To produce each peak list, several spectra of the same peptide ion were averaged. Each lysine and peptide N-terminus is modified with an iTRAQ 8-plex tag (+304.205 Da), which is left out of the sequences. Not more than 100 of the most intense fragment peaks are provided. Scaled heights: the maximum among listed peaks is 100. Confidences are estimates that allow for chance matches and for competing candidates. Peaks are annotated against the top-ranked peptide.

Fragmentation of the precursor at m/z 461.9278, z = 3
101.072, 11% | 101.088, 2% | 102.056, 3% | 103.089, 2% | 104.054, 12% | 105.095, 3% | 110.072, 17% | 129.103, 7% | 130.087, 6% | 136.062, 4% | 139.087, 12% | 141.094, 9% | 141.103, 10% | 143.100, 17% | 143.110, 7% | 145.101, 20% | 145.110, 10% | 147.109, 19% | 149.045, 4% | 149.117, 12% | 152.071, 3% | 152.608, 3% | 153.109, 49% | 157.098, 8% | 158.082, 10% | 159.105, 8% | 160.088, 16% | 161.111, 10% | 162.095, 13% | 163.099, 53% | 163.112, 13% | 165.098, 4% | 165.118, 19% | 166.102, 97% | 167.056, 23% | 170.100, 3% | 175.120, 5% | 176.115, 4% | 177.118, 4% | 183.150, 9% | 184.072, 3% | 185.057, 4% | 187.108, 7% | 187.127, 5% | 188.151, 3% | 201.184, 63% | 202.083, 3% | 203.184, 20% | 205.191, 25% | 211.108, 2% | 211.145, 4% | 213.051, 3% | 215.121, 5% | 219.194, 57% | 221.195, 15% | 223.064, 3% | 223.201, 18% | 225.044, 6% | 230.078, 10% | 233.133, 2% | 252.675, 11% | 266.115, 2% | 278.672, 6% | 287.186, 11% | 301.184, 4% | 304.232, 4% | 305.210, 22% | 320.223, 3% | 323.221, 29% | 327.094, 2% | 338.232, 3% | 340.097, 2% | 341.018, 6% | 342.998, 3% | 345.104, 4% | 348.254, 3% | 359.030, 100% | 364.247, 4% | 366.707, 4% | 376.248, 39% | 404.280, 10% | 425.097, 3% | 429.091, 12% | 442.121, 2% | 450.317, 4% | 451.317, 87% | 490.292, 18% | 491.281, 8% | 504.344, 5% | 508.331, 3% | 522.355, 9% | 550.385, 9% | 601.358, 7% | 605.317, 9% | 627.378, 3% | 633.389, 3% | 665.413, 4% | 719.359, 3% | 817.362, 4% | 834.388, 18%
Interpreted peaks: intact tag 305.210; a1+ 348.254; b1+ 376.248; y1+ 451.317; b2+ 490.292; y2+ 550.385; b3+ 605.317; y3+ 665.413; b4+ 719.359; b5-NH3+ 817.362; b5+ 834.388
Hits:
1. ANN(deam)NDVK (75%)
2. AN(deam)NNDVK (20%)
3. ANNN(deam)DVK (5%)

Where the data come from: The sample comes from Escherichia coli. Note that fragmentation was by HCD.